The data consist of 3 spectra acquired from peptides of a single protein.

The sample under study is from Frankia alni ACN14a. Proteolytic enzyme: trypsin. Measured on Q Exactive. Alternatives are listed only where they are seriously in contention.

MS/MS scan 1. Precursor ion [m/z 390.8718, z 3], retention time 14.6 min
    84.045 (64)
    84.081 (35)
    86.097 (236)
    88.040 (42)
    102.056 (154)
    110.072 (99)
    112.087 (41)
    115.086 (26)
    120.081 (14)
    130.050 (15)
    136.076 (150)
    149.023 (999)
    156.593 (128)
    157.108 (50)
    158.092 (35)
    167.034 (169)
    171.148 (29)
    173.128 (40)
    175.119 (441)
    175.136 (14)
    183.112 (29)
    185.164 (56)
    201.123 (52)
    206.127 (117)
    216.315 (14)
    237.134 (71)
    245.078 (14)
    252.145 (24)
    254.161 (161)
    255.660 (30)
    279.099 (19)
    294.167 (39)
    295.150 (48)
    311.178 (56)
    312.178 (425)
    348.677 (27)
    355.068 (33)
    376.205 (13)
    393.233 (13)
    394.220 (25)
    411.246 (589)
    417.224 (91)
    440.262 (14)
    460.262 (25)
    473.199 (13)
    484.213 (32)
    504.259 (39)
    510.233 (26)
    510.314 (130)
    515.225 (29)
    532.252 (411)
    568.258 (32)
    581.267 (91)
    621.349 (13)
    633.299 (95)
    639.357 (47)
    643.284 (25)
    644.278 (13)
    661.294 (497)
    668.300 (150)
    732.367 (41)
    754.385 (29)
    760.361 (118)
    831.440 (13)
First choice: RPYDEVVHR
Probability correct: 0.99
Marked peaks: y3 = 411.25 | b5 = 661.29 | y1 = 175.12 | y2 = 312.18 | b4 = 532.25 | b2 = 254.16 | E immonium = 102.06 | Y immonium = 136.08 | y4 = 510.31 | y2++ = 156.59 | b6 = 760.36 | y3++ = 206.13 | H immonium = 110.07 | a5 = 633.30 | b3 = 417.22 | b2-NH3 = 237.13 | E-H2O immonium = 84.05 | y5-H2O++ = 311.18 | y1-H2O = 157.11 | y2-NH3 = 295.15 | y5 = 639.36 | D immonium = 88.04 | a6 = 732.37 | R-NH3 immonium = 112.09 | y2-H2O = 294.17 | a4 = 504.26 | y1-NH3 = 158.09 | y4++ = 255.66 | y6 = 754.39 | b4-NH3 = 515.23 | b5-H2O = 643.28 | y3-NH3 = 394.22 | internal-YD = 279.10 | internal-DE = 245.08 | y5-H2O = 621.35 | y3-H2O = 393.23

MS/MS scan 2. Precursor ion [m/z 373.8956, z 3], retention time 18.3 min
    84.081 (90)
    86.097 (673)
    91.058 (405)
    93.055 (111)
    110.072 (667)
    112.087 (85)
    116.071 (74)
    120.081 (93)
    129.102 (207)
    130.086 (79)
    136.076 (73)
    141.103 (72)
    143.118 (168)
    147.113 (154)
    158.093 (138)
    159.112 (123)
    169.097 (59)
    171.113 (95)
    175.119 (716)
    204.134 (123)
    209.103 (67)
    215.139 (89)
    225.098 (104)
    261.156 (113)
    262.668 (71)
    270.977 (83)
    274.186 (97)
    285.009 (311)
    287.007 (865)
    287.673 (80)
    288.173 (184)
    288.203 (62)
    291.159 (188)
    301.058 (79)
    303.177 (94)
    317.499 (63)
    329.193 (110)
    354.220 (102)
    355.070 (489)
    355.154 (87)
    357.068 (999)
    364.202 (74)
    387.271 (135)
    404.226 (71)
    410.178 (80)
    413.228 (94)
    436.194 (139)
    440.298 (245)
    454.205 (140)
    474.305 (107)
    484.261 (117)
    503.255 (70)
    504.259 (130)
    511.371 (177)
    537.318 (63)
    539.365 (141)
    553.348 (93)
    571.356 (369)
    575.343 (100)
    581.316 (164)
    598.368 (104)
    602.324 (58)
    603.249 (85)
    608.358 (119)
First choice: RILGVPATHR
Probability correct: 0.99
Marked peaks: y1 = 175.12 | L/I immonium = 86.10 | H immonium = 110.07 | b4 = 440.30 | y5++ = 291.16 | a5 = 511.37 | y5 = 581.32 | b5 = 539.37 | y1-NH3 = 158.09 | y4 = 484.26 | y3 = 413.23 | R-NH3 immonium = 112.09
Further peaks fit a co-eluting peptide: HSQTPPSVLR/3 at m/z 374.54, with b2 = 225.10 | y2 = 288.20 | y3 = 387.27 | b4 = 454.21 | y4 = 474.31 | y5 = 571.36

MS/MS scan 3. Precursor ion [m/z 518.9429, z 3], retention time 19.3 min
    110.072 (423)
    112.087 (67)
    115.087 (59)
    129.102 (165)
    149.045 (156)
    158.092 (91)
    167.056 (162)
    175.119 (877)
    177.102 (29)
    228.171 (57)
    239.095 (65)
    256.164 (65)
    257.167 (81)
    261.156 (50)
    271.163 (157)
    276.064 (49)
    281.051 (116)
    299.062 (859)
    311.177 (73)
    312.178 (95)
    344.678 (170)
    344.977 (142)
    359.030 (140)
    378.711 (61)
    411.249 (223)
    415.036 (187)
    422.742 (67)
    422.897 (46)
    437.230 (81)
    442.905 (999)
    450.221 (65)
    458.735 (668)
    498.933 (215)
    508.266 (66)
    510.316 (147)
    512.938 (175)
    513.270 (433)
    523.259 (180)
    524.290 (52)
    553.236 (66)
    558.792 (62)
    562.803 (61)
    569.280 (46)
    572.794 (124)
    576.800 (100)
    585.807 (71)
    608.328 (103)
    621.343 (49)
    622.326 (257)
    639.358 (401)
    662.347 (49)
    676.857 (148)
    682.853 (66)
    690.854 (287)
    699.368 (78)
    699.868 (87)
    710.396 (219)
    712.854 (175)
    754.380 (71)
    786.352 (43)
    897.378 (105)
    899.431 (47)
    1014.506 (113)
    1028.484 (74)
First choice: LDRRPYDEVVHR
Probability correct: 0.99
Marked peaks: y10+++ = 442.91 | y1 = 175.12 | b7++ = 458.74 | precursor-NH3+++ = 513.27 | H immonium = 110.07 | y5 = 639.36 | b11++ = 690.85 | b10++ = 622.33 | y3 = 411.25 | b8++ = 523.26 | precursor-H2O+++ = 512.94 | y11-NH3++ = 712.85 | b4++ = 271.16 | y4 = 510.32 | b9++ = 572.79 | y8 = 1014.51 | y9-H2O++ = 576.80 | y2 = 312.18 | y1-NH3 = 158.09 | b8-NH3 = 1028.48 | b5-NH3++ = 311.18 | y6 = 754.38 | y9++ = 585.81 | R-NH3 immonium = 112.09 | b7-NH3++ = 450.22 | b4-NH3 = 524.29 | b5-NH3 = 621.34 | b7-NH3 = 899.43

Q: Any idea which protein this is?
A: NADH dehydrogenase/NAD(P)H nitroreductase (FRAAL2428, Q0RN18).

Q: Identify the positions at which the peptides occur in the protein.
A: RILGVPATHR (127-136), LDRRPYDEVVHR (157-168), RPYDEVVHR (160-168).

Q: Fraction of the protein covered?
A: 13%, that is 22 of 171 residues.